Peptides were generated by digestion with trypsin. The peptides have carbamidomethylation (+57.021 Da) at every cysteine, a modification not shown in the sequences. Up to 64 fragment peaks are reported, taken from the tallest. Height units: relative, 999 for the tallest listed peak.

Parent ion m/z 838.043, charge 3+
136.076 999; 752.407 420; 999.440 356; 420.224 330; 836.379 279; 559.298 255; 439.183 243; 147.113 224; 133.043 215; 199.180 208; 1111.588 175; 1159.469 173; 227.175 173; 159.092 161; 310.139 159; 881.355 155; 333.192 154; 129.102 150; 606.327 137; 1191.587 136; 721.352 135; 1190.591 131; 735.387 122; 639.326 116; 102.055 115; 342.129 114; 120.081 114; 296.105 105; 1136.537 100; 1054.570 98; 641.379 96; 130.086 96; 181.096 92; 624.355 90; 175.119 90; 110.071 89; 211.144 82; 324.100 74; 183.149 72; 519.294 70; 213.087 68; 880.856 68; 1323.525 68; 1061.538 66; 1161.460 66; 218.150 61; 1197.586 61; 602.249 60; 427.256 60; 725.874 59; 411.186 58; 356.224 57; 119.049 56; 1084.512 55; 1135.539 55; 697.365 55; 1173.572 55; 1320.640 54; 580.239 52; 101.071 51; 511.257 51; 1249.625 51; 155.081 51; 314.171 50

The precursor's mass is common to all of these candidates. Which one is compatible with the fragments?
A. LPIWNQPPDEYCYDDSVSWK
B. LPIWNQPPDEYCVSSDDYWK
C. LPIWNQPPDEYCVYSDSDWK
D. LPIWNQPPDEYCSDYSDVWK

A

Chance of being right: 0.99
Peak assignments: 101.071 -> Q immonium, 102.055 -> E immonium, 129.102 -> y1-H2O+, 130.086 -> y1-NH3+, 133.043 -> C(cam) immonium, 136.076 -> Y immonium, 147.113 -> y1+, 159.092 -> W immonium, 183.149 -> a2+, 211.144 -> b2+, 213.087 -> int(PD), 296.105 -> int(YC-CO), 310.139 -> int(PPD), 324.100 -> int(YC), 333.192 -> y2+, 342.129 -> int(PDE), 420.224 -> y3+, 439.183 -> int(PPDE), 519.294 -> y4+, 580.239 -> y9++, 602.249 -> int(PPDEY), 606.327 -> y5+, 624.355 -> b5+, 639.326 -> int(PIWNQ), 721.352 -> y6+, 735.387 -> b6-NH3+, 752.407 -> b6+, 836.379 -> y7+, 880.856 -> y14++, 999.440 -> y8+, 1061.538 -> b9+, 1159.469 -> y9+, 1190.591 -> b10+, 1191.587 -> b10+ isotope